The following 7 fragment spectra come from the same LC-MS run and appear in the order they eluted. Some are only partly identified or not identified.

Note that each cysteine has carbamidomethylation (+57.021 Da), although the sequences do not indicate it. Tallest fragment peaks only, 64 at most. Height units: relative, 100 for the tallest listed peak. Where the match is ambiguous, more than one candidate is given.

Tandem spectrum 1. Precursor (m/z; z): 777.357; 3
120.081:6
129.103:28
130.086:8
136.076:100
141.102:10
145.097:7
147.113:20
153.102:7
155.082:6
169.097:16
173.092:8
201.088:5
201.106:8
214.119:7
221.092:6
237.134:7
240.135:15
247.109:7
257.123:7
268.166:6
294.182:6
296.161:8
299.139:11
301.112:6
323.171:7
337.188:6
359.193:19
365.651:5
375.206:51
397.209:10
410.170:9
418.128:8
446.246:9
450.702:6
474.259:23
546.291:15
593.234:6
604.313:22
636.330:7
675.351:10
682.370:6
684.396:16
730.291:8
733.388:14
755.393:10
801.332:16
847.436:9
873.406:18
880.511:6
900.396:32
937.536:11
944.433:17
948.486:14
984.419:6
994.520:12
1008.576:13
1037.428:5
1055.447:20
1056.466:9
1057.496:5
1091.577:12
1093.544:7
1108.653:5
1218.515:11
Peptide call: YGENPHQSAAYYTATAGTAPMK at M+1 (99%)
Formula: C102H149N27O34S
Calculated monoisotopic mass: 2328.0481 Da
Annotated peaks:
120.081:6 "unassigned"
129.103:28 "y1-H2O"
130.086:8 "y1-NH3"
136.076:100 "imm(Y)"
141.102:10 "unassigned"
145.097:7 "unassigned"
147.113:20 "y1"
153.102:7 "unassigned"
155.082:6 "unassigned"
169.097:16 "unassigned"
173.092:8 "unassigned"
201.088:5 "unassigned"
201.106:8 "unassigned"
214.119:7 "unassigned"
221.092:6 "b2"
237.134:7 "unassigned"
240.135:15 "unassigned"
247.109:7 "unassigned"
257.123:7 "unassigned"
268.166:6 "unassigned"
294.182:6 "unassigned"
296.161:8 "unassigned"
299.139:11 "unassigned"
301.112:6 "int(GEN)"
323.171:7 "unassigned"
337.188:6 "unassigned"
359.193:19 "unassigned"
365.651:5 "unassigned"
375.206:51 "y3"
397.209:10 "unassigned"
410.170:9 "unassigned"
418.128:8 "unassigned"
446.246:9 "y4"
450.702:6 "unassigned"
474.259:23 "unassigned"
546.291:15 "unassigned"
593.234:6 "unassigned"
604.313:22 "y6"
636.330:7 "unassigned"
675.351:10 "y7"
682.370:6 "unassigned"
684.396:16 "unassigned"
730.291:8 "unassigned"
733.388:14 "unassigned"
755.393:10 "unassigned"
801.332:16 "unassigned"
847.436:9 "y9"
873.406:18 "unassigned"
880.511:6 "unassigned"
900.396:32 "unassigned"
937.536:11 "unassigned"
944.433:17 "unassigned"
948.486:14 "y10"
984.419:6 "b9"
994.520:12 "unassigned"
1008.576:13 "unassigned"
1037.428:5 "unassigned"
1055.447:20 "b10"
1056.466:9 "unassigned"
1057.496:5 "unassigned"
1091.577:12 "unassigned"
1093.544:7 "y11-H2O"
1108.653:5 "unassigned"
1218.515:11 "b11"

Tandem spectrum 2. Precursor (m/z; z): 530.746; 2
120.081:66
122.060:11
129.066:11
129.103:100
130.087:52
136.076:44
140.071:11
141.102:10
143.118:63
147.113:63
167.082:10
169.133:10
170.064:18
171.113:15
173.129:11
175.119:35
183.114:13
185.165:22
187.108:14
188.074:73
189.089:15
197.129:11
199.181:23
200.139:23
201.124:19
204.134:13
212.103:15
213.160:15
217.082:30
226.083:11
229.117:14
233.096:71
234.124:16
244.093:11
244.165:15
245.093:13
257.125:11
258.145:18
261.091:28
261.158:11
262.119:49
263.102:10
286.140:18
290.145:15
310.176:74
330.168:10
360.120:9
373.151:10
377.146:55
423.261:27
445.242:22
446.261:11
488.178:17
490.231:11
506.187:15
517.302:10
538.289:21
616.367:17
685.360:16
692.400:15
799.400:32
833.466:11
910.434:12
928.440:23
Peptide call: MENFDIYK at M+1 (99%)
Formula: C48H70N10O15S
Calculated monoisotopic mass: 1058.4743 Da
Annotated peaks:
120.081:66 "imm(F)"
122.060:11 "unassigned"
129.066:11 "unassigned"
129.103:100 "y1-H2O"
130.087:52 "y1-NH3"
136.076:44 "imm(Y)"
140.071:11 "unassigned"
141.102:10 "unassigned"
143.118:63 "unassigned"
147.113:63 "y1"
167.082:10 "unassigned"
169.133:10 "unassigned"
170.064:18 "unassigned"
171.113:15 "unassigned"
173.129:11 "unassigned"
175.119:35 "unassigned"
183.114:13 "unassigned"
185.165:22 "unassigned"
187.108:14 "unassigned"
188.074:73 "unassigned"
189.089:15 "unassigned"
197.129:11 "unassigned"
199.181:23 "unassigned"
200.139:23 "unassigned"
201.124:19 "unassigned"
204.134:13 "unassigned"
212.103:15 "unassigned"
213.160:15 "unassigned"
217.082:30 "unassigned"
226.083:11 "unassigned"
229.117:14 "unassigned"
233.096:71 "a2"
234.124:16 "unassigned"
244.093:11 "unassigned"
244.165:15 "unassigned"
245.093:13 "unassigned"
257.125:11 "unassigned"
258.145:18 "unassigned"
261.091:28 "b2"
261.158:11 "unassigned"
262.119:49 "unassigned"
263.102:10 "unassigned"
286.140:18 "unassigned"
290.145:15 "unassigned"
310.176:74 "y2"
330.168:10 "unassigned"
360.120:9 "unassigned"
373.151:10 "unassigned"
377.146:55 "int(NFD)"
423.261:27 "y3"
445.242:22 "unassigned"
446.261:11 "unassigned"
488.178:17 "unassigned"
490.231:11 "int(NFDI)"
506.187:15 "int(ENFD)"
517.302:10 "unassigned"
538.289:21 "y4"
616.367:17 "unassigned"
685.360:16 "y5"
692.400:15 "unassigned"
799.400:32 "y6"
833.466:11 "unassigned"
910.434:12 "y7-H2O"
928.440:23 "y7"

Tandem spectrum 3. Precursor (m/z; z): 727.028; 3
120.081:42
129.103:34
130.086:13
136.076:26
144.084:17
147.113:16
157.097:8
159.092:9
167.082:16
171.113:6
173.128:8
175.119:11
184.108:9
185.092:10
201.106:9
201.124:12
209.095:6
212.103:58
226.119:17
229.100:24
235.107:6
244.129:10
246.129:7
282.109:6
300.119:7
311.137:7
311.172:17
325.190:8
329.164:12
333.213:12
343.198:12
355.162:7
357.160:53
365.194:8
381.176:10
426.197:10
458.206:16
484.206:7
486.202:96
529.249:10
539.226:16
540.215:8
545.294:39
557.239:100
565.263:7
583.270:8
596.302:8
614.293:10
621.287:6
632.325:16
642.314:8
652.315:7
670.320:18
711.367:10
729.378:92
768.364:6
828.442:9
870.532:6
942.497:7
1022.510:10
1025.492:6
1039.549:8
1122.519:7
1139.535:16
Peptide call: DKVYDFSLGNPNVPSPDSVK at M+1 (99%)
Formula: C97H148N24O33
Calculated monoisotopic mass: 2177.0641 Da
Annotated peaks:
120.081:42 "imm(F)"
129.103:34 "y1-H2O"
130.086:13 "y1-NH3"
136.076:26 "imm(Y)"
144.084:17 "unassigned"
147.113:16 "y1"
157.097:8 "unassigned"
159.092:9 "unassigned"
167.082:16 "unassigned"
171.113:6 "unassigned"
173.128:8 "unassigned"
175.119:11 "unassigned"
184.108:9 "unassigned"
185.092:10 "unassigned"
201.106:9 "unassigned"
201.124:12 "unassigned"
209.095:6 "unassigned"
212.103:58 "unassigned"
226.119:17 "b2-H2O"
229.100:24 "unassigned"
235.107:6 "unassigned"
244.129:10 "b2"
246.129:7 "unassigned"
282.109:6 "int(SPD-H2O)"
300.119:7 "int(SPD)"
311.137:7 "unassigned"
311.172:17 "int(PNV)"
325.190:8 "b3-H2O"
329.164:12 "unassigned"
333.213:12 "y3"
343.198:12 "b3"
355.162:7 "unassigned"
357.160:53 "unassigned"
365.194:8 "y7++"
381.176:10 "unassigned"
426.197:10 "unassigned"
458.206:16 "unassigned"
484.206:7 "int(PSPDS)"
486.202:96 "unassigned"
529.249:10 "unassigned"
539.226:16 "unassigned"
540.215:8 "unassigned"
545.294:39 "y5"
557.239:100 "unassigned"
565.263:7 "unassigned"
583.270:8 "int(PSPDSV)"
596.302:8 "unassigned"
614.293:10 "unassigned"
621.287:6 "b5"
632.325:16 "y6"
642.314:8 "unassigned"
652.315:7 "unassigned"
670.320:18 "unassigned"
711.367:10 "y7-H2O"
729.378:92 "y7"
768.364:6 "b6"
828.442:9 "y8"
870.532:6 "unassigned"
942.497:7 "y9"
1022.510:10 "y10-NH3"
1025.492:6 "b9"
1039.549:8 "y10"
1122.519:7 "b10-NH3"
1139.535:16 "b10"

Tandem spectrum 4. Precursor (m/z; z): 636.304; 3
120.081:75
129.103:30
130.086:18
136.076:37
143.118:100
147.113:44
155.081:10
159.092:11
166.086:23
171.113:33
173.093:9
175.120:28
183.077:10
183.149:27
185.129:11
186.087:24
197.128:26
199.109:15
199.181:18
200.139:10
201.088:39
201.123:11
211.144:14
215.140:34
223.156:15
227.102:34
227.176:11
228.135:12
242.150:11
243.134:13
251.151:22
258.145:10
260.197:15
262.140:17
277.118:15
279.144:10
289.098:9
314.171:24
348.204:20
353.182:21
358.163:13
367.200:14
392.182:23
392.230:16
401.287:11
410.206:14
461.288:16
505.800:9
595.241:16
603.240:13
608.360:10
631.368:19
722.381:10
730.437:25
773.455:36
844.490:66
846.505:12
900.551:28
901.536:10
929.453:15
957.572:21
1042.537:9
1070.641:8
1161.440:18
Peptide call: GILPIHLFCQMSDMDK at M+2 (50%) / GILPIHLFCQ[Deamidated]MSDMDK at M+1 (5%)
A deamidated peptide is hard to tell from a heavier isotope of the unmodified one.
Annotated peaks, assuming the first:
120.081:75 "imm(F)"
129.103:30 "y1-H2O"
130.086:18 "y1-NH3"
136.076:37 "unassigned"
143.118:100 "a2"
147.113:44 "y1"
155.081:10 "unassigned"
159.092:11 "unassigned"
166.086:23 "unassigned"
171.113:33 "b2"
173.093:9 "unassigned"
175.120:28 "unassigned"
183.077:10 "unassigned"
183.149:27 "unassigned"
185.129:11 "unassigned"
186.087:24 "unassigned"
197.128:26 "unassigned"
199.109:15 "unassigned"
199.181:18 "unassigned"
200.139:10 "unassigned"
201.088:39 "unassigned"
201.123:11 "unassigned"
211.144:14 "unassigned"
215.140:34 "unassigned"
223.156:15 "unassigned"
227.102:34 "unassigned"
227.176:11 "unassigned"
228.135:12 "unassigned"
242.150:11 "unassigned"
243.134:13 "unassigned"
251.151:22 "unassigned"
258.145:10 "unassigned"
260.197:15 "unassigned"
262.140:17 "y2"
277.118:15 "unassigned"
279.144:10 "unassigned"
289.098:9 "unassigned"
314.171:24 "unassigned"
348.204:20 "int(PIH)"
353.182:21 "unassigned"
358.163:13 "unassigned"
367.200:14 "unassigned"
392.182:23 "unassigned"
392.230:16 "unassigned"
401.287:11 "unassigned"
410.206:14 "unassigned"
461.288:16 "int(LPIH)"
505.800:9 "unassigned"
595.241:16 "y5"
603.240:13 "unassigned"
608.360:10 "int(PIHLF)"
631.368:19 "unassigned"
722.381:10 "unassigned"
730.437:25 "unassigned"
773.455:36 "unassigned"
844.490:66 "unassigned"
846.505:12 "unassigned"
900.551:28 "unassigned"
901.536:10 "unassigned"
929.453:15 "unassigned"
957.572:21 "unassigned"
1042.537:9 "unassigned"
1070.641:8 "unassigned"
1161.440:18 "y9"

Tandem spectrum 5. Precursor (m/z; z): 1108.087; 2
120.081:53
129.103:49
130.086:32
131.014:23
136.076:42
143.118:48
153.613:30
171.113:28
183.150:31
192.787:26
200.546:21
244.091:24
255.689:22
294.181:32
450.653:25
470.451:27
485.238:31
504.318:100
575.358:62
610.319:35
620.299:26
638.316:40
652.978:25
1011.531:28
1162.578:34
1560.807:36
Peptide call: GIENAGIITAIN[Deamidated]IDEDAPIFK (50%) / GIENAGIITAINIDEDAPIFK at M+1 (35%)
A deamidated peptide is hard to tell from a heavier isotope of the unmodified one.
Annotated peaks, assuming the first:
120.081:53 "imm(F)"
129.103:49 "y1-H2O"
130.086:32 "y1-NH3"
131.014:23 "unassigned"
136.076:42 "unassigned"
143.118:48 "a2"
153.613:30 "unassigned"
171.113:28 "b2"
183.150:31 "unassigned"
192.787:26 "unassigned"
200.546:21 "unassigned"
244.091:24 "int(EN)"
255.689:22 "unassigned"
294.181:32 "y2"
450.653:25 "unassigned"
470.451:27 "unassigned"
485.238:31 "b5"
504.318:100 "y4"
575.358:62 "y5"
610.319:35 "unassigned"
620.299:26 "unassigned"
638.316:40 "y11++"
652.978:25 "unassigned"
1011.531:28 "unassigned"
1162.578:34 "y10"
1560.807:36 "y14"

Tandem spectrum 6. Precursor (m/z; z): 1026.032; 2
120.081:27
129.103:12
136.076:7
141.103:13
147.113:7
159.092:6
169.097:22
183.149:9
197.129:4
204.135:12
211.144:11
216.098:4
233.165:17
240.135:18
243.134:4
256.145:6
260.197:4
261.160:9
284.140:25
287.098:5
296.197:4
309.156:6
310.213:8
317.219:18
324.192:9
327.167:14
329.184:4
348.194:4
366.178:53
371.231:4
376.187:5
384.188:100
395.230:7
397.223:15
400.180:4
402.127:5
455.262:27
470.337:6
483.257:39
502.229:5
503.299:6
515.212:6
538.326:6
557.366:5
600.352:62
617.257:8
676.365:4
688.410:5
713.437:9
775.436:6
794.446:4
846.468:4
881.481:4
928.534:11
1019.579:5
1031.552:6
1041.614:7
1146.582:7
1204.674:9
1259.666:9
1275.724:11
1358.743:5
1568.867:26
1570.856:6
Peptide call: FLDDGN[Deamidated]IAYISQLPWIGK (45%) / FLDDGNIAYISQLPWIGK at M+1 (40%)
A deamidated peptide is hard to tell from a heavier isotope of the unmodified one.
Annotated peaks, assuming the first:
120.081:27 "imm(F)"
129.103:12 "y1-H2O"
136.076:7 "imm(Y)"
141.103:13 "unassigned"
147.113:7 "y1"
159.092:6 "imm(W)"
169.097:22 "unassigned"
183.149:9 "unassigned"
197.129:4 "unassigned"
204.135:12 "y2"
211.144:11 "unassigned"
216.098:4 "unassigned"
233.165:17 "a2"
240.135:18 "unassigned"
243.134:4 "unassigned"
256.145:6 "unassigned"
260.197:4 "unassigned"
261.160:9 "b2"
284.140:25 "unassigned"
287.098:5 "unassigned"
296.197:4 "unassigned"
309.156:6 "unassigned"
310.213:8 "unassigned"
317.219:18 "y3"
324.192:9 "unassigned"
327.167:14 "unassigned"
329.184:4 "int(ISQ)"
348.194:4 "a3"
366.178:53 "unassigned"
371.231:4 "unassigned"
376.187:5 "b3"
384.188:100 "unassigned"
395.230:7 "unassigned"
397.223:15 "int(LPW)"
400.180:4 "unassigned"
402.127:5 "unassigned"
455.262:27 "unassigned"
470.337:6 "unassigned"
483.257:39 "unassigned"
502.229:5 "unassigned"
503.299:6 "y4"
515.212:6 "unassigned"
538.326:6 "unassigned"
557.366:5 "unassigned"
600.352:62 "y5"
617.257:8 "unassigned"
676.365:4 "unassigned"
688.410:5 "unassigned"
713.437:9 "y6"
775.436:6 "unassigned"
794.446:4 "unassigned"
846.468:4 "unassigned"
881.481:4 "unassigned"
928.534:11 "y8"
1019.579:5 "unassigned"
1031.552:6 "unassigned"
1041.614:7 "y9"
1146.582:7 "unassigned"
1204.674:9 "y10"
1259.666:9 "unassigned"
1275.724:11 "unassigned"
1358.743:5 "unassigned"
1568.867:26 "unassigned"
1570.856:6 "unassigned"

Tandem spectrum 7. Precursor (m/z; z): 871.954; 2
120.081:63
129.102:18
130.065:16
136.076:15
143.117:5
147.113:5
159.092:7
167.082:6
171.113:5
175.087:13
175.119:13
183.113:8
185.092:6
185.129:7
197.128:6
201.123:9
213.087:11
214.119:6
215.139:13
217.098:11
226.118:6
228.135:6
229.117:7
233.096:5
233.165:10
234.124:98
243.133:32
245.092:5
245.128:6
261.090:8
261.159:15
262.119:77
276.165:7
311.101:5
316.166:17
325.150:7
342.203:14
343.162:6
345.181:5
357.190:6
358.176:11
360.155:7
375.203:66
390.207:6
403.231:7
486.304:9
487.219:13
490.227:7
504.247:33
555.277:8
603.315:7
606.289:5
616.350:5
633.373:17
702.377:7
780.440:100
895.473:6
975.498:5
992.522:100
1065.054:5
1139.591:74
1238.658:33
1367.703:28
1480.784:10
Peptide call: NFIEVFPDFPFITR at M+1 (99%)
Formula: C86H120N18O21
Calculated monoisotopic mass: 1740.8875 Da
Annotated peaks:
120.081:63 "imm(F)"
129.102:18 "unassigned"
130.065:16 "unassigned"
136.076:15 "unassigned"
143.117:5 "unassigned"
147.113:5 "unassigned"
159.092:7 "unassigned"
167.082:6 "unassigned"
171.113:5 "unassigned"
175.087:13 "unassigned"
175.119:13 "y1"
183.113:8 "unassigned"
185.092:6 "int(PD-CO)"
185.129:7 "unassigned"
197.128:6 "int(IT-H2O)"
201.123:9 "int(EV-CO)"
213.087:11 "int(PD)"
214.119:6 "unassigned"
215.139:13 "int(IT)"
217.098:11 "unassigned"
226.118:6 "unassigned"
228.135:6 "unassigned"
229.117:7 "int(EV)"
233.096:5 "unassigned"
233.165:10 "int(FI-CO)"
234.124:98 "a2"
243.133:32 "int(IE)"
245.092:5 "b2-NH3"
245.128:6 "int(FP)"
261.090:8 "unassigned"
261.159:15 "int(FI)"
262.119:77 "b2"
276.165:7 "y2"
311.101:5 "unassigned"
316.166:17 "unassigned"
325.150:7 "unassigned"
342.203:14 "int(IEV)"
343.162:6 "unassigned"
345.181:5 "unassigned"
357.190:6 "b3-H2O"
358.176:11 "b3-NH3"
360.155:7 "int(FPD)"
375.203:66 "b3"
390.207:6 "unassigned"
403.231:7 "unassigned"
486.304:9 "unassigned"
487.219:13 "b4-NH3"
490.227:7 "unassigned"
504.247:33 "b4"
555.277:8 "unassigned"
603.315:7 "b5"
606.289:5 "unassigned"
616.350:5 "y5-NH3"
633.373:17 "y5"
702.377:7 "unassigned"
780.440:100 "y6"
895.473:6 "y7"
975.498:5 "y8-NH3"
992.522:100 "y8"
1065.054:5 "unassigned"
1139.591:74 "y9"
1238.658:33 "y10"
1367.703:28 "y11"
1480.784:10 "y12"

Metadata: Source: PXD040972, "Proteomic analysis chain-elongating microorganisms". Experimental condition: organism: Clostridium kluyveri-dominated enrichment culture; material: cell pellet; medium: mineral medium. Digestion of the proteins employed trypsin. Fragment spectra were generated by HCD and measured on Q Exactive.